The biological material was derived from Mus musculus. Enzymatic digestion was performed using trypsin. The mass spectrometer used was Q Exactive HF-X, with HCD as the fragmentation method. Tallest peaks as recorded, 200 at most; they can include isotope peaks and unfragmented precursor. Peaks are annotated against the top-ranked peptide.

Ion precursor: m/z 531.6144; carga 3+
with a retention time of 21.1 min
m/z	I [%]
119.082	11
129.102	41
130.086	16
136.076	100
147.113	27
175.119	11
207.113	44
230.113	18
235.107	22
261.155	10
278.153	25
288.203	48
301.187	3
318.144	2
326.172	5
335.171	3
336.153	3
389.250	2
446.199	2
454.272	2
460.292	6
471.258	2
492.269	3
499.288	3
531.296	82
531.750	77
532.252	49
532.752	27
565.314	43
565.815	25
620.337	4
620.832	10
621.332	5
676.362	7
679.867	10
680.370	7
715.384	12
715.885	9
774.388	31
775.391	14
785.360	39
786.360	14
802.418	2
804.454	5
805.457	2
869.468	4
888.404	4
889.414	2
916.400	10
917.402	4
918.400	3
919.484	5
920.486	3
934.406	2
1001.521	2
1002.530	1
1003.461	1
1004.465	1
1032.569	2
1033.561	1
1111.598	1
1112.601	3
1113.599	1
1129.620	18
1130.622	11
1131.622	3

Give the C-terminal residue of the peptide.
It is lysine (K).

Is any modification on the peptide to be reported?
The answer is no.

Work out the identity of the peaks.
129.102 -> y1-H2O; 130.086 -> y1-NH3; 136.076 -> imm Y; 147.113 -> y1; 207.113 -> a2; 230.113 -> internal TQ; 235.107 -> b2; 261.155 -> y2; 318.144 -> b3-H2O; 326.172 -> internal PLD; 336.153 -> b3; 389.250 -> y3; 446.199 -> b4-H2O; 460.292 -> y4; 565.314 -> y10^2; 565.815 -> y10^2 isotope; 620.337 -> y11-H2O^2; 620.832 -> y11-NH3^2; 621.332 -> y11-NH3^2 isotope; 676.362 -> y6; 679.867 -> y12^2; 680.370 -> y12^2 isotope; 715.384 -> y13^2; 715.885 -> y13^2 isotope; 804.454 -> y7; 805.457 -> y7 isotope; 919.484 -> y8; 920.486 -> y8 isotope; 1032.569 -> y9; 1112.601 -> y10-NH3; 1113.599 -> y10-NH3 isotope; 1129.620 -> y10; 1130.622 -> y10 isotope; 1131.622 -> y10 2nd isotope

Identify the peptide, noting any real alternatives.
YATQPLDKTDAKNK, almost certain, 99%